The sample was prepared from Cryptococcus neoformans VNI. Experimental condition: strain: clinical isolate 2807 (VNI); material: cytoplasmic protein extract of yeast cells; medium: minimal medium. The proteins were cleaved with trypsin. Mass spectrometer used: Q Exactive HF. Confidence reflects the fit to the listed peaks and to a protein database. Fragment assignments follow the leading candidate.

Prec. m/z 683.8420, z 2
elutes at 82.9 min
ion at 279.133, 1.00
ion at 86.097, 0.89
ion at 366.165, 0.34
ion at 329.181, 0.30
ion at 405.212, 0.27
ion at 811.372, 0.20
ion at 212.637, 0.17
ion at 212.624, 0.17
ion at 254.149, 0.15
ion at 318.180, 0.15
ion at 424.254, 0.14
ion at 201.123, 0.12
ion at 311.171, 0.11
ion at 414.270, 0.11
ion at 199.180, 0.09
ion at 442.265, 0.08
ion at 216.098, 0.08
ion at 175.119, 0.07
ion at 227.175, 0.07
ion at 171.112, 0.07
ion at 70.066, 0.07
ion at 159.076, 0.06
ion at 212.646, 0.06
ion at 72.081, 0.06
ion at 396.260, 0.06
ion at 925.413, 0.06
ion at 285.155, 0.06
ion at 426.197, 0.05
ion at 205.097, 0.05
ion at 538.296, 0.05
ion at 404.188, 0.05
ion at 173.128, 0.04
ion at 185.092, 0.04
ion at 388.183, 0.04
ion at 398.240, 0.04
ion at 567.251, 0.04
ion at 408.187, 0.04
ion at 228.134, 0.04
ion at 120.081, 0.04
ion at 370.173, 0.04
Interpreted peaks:
175.119,y1+
404.188,y3+
567.251,y4+
811.372,y6+
925.413,y7+
159.076,b2+
329.181,b4+
442.265,b5+
254.149,b3-H2O+
311.171,b4-H2O+
424.254,b5-H2O+
538.296,b6-H2O+
414.270,a5+
171.112,int(IG)
228.134,int(IN)
285.155,int(GIN)
398.240,int(IGIN)
70.066,immonium P
86.097,immonium L/I
120.081,immonium F
Best candidate: GTIGINPFYNDR
ID confidence: 99%
Lower-ranked matches: n/a
Mods: none; Elemental formula: C61H91N17O19; Calculated monoisotopic mass: 1365.6677 Da; Mass error: +1.3 ppm; Matched intensity: 47%; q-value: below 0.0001; From protein: 26S proteasome regulatory subunit RPN1 (CNAG_07863, J9W0R4); Residues: 869-880; Organism: Cryptococcus neoformans